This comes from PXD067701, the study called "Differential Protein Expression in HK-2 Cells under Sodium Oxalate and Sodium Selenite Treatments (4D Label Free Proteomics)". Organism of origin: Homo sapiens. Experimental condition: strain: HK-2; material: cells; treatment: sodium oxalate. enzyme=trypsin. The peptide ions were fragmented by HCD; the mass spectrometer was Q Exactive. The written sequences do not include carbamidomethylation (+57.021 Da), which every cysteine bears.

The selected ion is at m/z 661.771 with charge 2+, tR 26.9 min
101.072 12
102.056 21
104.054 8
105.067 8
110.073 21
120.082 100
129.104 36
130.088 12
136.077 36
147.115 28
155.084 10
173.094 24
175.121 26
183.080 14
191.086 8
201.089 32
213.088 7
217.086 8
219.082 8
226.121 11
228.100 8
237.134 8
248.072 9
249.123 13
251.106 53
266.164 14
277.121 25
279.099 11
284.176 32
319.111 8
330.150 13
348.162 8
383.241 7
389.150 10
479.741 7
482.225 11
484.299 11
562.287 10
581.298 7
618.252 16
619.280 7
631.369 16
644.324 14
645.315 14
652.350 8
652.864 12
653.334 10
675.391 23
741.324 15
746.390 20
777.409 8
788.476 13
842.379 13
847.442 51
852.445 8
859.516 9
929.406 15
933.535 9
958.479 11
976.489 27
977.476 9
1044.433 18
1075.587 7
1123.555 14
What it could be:
1. DYDSTCVFCR, firm
Mods: only the fixed ones
Monoisotopic mass: 1321.5067 Da
Explained intensity: 29%
Bond coverage: 7 of 9
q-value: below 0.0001
Protein: Adenosine 5'-monophosphoramidase HINT3 (HINT3, Q9NQE9)
Position in protein: 43-52
Species: Homo sapiens
Residues the ladder does not order: D1-Y2, F8-C9
Peak annotations:
y1: 175.121
y3: 482.225
y4: 581.298
y5: 741.324
y6: 842.379
y7: 929.406
y8: 1044.433
b2: 279.099
a2: 251.106
imm. F: 120.082
imm. Y: 136.077